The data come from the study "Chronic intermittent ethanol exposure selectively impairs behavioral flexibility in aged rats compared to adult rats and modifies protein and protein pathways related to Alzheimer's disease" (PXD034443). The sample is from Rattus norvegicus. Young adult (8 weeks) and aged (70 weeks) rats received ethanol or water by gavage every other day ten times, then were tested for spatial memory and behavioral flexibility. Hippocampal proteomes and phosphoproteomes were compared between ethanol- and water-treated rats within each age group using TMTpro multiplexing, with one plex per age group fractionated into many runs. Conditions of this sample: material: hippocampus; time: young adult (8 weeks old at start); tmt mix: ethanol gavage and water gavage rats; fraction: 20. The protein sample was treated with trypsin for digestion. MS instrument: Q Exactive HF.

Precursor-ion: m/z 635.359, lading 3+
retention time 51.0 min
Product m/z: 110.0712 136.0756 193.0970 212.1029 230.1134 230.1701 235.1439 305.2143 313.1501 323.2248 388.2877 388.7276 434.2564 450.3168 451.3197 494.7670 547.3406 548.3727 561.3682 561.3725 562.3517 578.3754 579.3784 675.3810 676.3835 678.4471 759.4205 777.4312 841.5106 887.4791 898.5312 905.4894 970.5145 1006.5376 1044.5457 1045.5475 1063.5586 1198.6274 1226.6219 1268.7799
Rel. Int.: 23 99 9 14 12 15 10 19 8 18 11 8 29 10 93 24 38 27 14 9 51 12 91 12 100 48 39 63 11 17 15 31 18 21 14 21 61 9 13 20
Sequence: [+304.2071]-ELETQTGYVQK[+304.2071]
Probability correct: 0.99
PTMs: a TMTpro tag on the N-terminus and a TMTpro tag on K11; Calculated monoisotopic mass: 1903.0548 Da; Backbone bonds with an ion: 10 of 10; Observed mass: 1903.055 Da
Fragment matches: imm Y 136.0756, internal TQ-H2O 212.1029, internal TQ 230.1134, intact tag 305.2143, b1 434.2564, y1 451.3197, b2 547.3406, y2-H2O 561.3682, y2-NH3 562.3517, y2 579.3784, b3 676.3835, y3 678.4471, b4-H2O 759.4205, b4 777.4312, y4 841.5106, b5-H2O 887.4791, y5 898.5312, b5 905.4894, b6 1006.5376, b7-H2O 1045.5475, b7 1063.5586, a8 1198.6274, b8 1226.6219